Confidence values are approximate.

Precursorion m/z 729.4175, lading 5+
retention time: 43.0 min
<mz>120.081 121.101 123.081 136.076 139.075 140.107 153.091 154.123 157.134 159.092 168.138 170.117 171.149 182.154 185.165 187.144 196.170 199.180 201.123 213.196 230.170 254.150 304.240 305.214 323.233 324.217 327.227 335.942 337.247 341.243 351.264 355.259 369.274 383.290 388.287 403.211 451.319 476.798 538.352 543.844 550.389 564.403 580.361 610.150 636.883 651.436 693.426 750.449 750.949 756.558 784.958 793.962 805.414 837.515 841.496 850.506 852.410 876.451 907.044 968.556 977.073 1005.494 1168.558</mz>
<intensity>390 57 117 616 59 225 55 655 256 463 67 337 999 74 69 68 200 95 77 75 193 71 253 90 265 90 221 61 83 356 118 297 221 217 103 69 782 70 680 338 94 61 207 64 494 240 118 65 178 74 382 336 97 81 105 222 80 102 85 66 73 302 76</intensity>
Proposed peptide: (tmtpro)-K(tmtpro)YSVWIGGSILASLSTFQQMWISK(tmtpro), 0.99
Modifications: a TMTpro tag on the N-terminus, a TMTpro tag on K1 and a TMTpro tag on K24
Elemental formula: C152[13C]21H271N33[15N]6O43S
Error: +1.3 ppm
Intensity explained: 43%
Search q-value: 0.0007
Matched peaks:
- y1, 451.319
- y2, 538.352
- Imm-Y, 136.076
- b5++, 636.883
- Imm-W, 159.092
- Imm-F, 120.081
- b9-H2O++, 784.958
- b4++, 543.844
- b9++, 793.962
- y3, 651.436
- b10++, 850.506
- b6++, 693.426
- b10-H2O++, 841.496
- tag ion, 305.214
- b11++, 907.044
- y4, 837.515
- internal SI, 201.123
- b13-H2O++, 977.073
- y5, 968.556
- b8++, 750.449

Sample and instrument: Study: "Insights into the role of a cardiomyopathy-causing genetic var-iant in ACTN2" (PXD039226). The sample analysed here came from Mus musculus. Sample conditions: strain: C57BL/6J; material: embryonic heart ventricle; time: embryonic day 15.5; multiplexed genotypes: wild type and homozygous Actn2 p.Met228Thr (6 each). Protease used: trypsin. What were the spectra measured on? Q Exactive HF.